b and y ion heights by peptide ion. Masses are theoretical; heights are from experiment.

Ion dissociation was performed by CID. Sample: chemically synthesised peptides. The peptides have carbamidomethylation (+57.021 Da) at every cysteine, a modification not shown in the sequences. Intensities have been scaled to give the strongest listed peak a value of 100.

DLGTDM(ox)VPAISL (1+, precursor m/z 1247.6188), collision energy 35
| 387.187 | 1 | b4
| 403.255 | 1 | y4
| 500.308 | 21 | y5
| 502.214 | 1 | b5
| 599.376 | 4 | y6
| 649.250 | 1 | b6
| 746.412 | 1 | y7
| 748.318 | 47 | b7
| 845.371 | 1 | b8
| 861.439 | 2 | y8
| 916.408 | 10 | b9
| 962.486 | 1 | y9
| 1019.508 | 4 | y10
| 1029.492 | 100 | b10
| 1116.524 | 22 | b11
| 1132.592 | 1 | y11

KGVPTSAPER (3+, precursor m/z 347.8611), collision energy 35
| 143.100 | 1 | b3++
| 152.584 | 1 | y2++
| 175.119 | 2 | y1
| 186.124 | 1 | b2
| 201.111 | 57 | y3++
| 236.629 | 9 | y4++
| 242.150 | 6 | b5++
| 280.145 | 10 | y5++
| 285.192 | 3 | b3
| 285.666 | 3 | b6++
| 304.162 | 4 | y2
| 321.184 | 26 | b7++
| 330.669 | 7 | y6++
| 369.711 | 1 | b8++
| 379.196 | 2 | y7++
| 382.245 | 1 | b4
| 401.214 | 100 | y3
| 428.730 | 1 | y8++
| 434.232 | 1 | b9++
| 457.241 | 1 | y9++
| 472.251 | 10 | y4
| 483.293 | 7 | b5
| 559.283 | 8 | y5
| 570.325 | 9 | b6
| 641.362 | 8 | b7
| 660.331 | 1 | y6

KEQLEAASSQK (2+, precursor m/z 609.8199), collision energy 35
| 258.145 | 26 | b2
| 275.171 | 10 | y2
| 296.158 | 3 | y6++
| 362.203 | 13 | y3
| 386.203 | 9 | b3
| 417.222 | 4 | y8++
| 429.222 | 10 | b8++
| 449.235 | 27 | y4
| 472.738 | 6 | b9++
| 499.287 | 29 | b4
| 520.273 | 36 | y5
| 536.767 | 8 | b10++
| 591.310 | 100 | y6
| 628.330 | 20 | b5
| 699.367 | 13 | b6
| 720.352 | 35 | y7
| 770.404 | 33 | b7
| 833.436 | 41 | y8
| 857.436 | 16 | b8
| 944.468 | 65 | b9
| 961.495 | 45 | y9
| 1072.527 | 35 | b10
| 1090.537 | 73 | y10

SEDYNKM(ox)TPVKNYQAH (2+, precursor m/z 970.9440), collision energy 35
| 332.109 | 8 | b3
| 355.172 | 2 | y3
| 478.751 | 1 | y8++
| 493.200 | 1 | b8++
| 495.172 | 4 | b4
| 518.236 | 17 | y4
| 529.275 | 1 | y9++
| 591.261 | 6 | b10++
| 602.793 | 3 | y10++
| 609.215 | 11 | b5
| 632.279 | 31 | y5
| 655.308 | 3 | b11++
| 666.840 | 10 | y11++
| 712.330 | 2 | b12++
| 723.862 | 13 | y12++
| 737.310 | 10 | b6
| 760.374 | 43 | y6
| 793.861 | 1 | b13++
| 805.393 | 100 | y13++
| 857.891 | 15 | b14++
| 859.442 | 6 | y7
| 862.907 | 68 | y14++
| 884.345 | 45 | b7
| 893.409 | 77 | b15++
| 927.428 | 4 | y15++
| 956.495 | 83 | y8
| 985.393 | 24 | b8
| 1057.542 | 45 | y9
| 1082.446 | 2 | b9
| 1181.514 | 25 | b10
| 1204.578 | 28 | y10
| 1309.609 | 17 | b11
| 1332.673 | 8 | y11
| 1423.652 | 6 | b12
| 1446.716 | 4 | y12
| 1586.716 | 14 | b13
| 1609.779 | 1 | y13
| 1714.774 | 18 | b14
| 1724.806 | 1 | y14
| 1785.811 | 25 | b15

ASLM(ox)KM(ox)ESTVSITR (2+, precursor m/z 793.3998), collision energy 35
| 272.160 | 10 | b3
| 276.167 | 23 | y2
| 382.219 | 1 | y7++
| 389.251 | 54 | y3
| 412.188 | 5 | b7++
| 419.196 | 23 | b4
| 446.740 | 4 | y8++
| 476.283 | 87 | y4
| 506.228 | 7 | b9++
| 520.258 | 2 | y9++
| 547.291 | 20 | b5
| 555.762 | 2 | b10++
| 575.351 | 29 | y5
| 584.306 | 39 | y10++
| 599.278 | 6 | b11++
| 655.820 | 5 | b12++
| 657.823 | 35 | y11++
| 676.399 | 36 | y6
| 694.326 | 14 | b6
| 706.344 | 9 | b13++
| 714.365 | 57 | y12++
| 763.431 | 80 | y7
| 823.369 | 22 | b7
| 892.473 | 69 | y8
| 910.401 | 8 | b8
| 1011.449 | 7 | b9
| 1039.509 | 100 | y9
| 1110.517 | 25 | b10
| 1167.604 | 59 | y10
| 1197.549 | 9 | b11
| 1310.633 | 9 | b12
| 1314.639 | 27 | y11
| 1411.681 | 8 | b13